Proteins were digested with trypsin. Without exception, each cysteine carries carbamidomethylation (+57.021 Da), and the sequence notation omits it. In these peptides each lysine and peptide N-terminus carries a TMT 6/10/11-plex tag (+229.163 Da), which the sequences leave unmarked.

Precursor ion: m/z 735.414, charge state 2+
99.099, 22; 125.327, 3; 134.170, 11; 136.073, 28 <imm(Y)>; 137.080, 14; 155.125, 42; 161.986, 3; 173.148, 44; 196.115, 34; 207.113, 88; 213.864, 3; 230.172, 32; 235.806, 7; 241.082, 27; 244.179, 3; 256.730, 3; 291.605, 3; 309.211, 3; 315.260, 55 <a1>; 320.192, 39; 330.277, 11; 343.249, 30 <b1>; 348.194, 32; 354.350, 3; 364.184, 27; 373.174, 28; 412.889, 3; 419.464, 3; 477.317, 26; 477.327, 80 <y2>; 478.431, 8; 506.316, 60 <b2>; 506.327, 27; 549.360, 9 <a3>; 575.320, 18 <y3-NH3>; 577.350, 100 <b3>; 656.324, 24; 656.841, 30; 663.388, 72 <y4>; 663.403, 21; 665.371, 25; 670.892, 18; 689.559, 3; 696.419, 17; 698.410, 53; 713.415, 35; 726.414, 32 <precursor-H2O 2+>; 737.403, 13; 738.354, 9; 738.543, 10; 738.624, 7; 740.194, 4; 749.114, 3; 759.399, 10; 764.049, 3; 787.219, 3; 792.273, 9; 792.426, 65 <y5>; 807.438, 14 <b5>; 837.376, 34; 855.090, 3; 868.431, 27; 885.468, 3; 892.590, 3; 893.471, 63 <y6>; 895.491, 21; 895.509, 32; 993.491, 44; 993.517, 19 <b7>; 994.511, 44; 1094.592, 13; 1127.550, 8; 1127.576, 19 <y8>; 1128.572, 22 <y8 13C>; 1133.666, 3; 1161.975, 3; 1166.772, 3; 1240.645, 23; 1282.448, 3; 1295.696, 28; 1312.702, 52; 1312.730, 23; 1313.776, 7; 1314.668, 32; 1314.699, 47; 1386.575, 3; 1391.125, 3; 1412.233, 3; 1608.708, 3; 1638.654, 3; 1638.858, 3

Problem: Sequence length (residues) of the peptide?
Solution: Peptide length = 9 residues.

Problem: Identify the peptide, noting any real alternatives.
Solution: LYATEADTK
Estimated confidence: high, 95%
Other possibilities: none found

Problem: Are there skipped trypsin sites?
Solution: None.

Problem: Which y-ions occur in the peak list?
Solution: y2, y4, y5, y6 and y8.

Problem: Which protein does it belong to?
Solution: Glutathione S-transferase 3, mitochondrial (HaLaN_03640, A0A699YKY4, Haematococcus lacustris), residues 96 to 104; number of other genes with the same peptide: 1.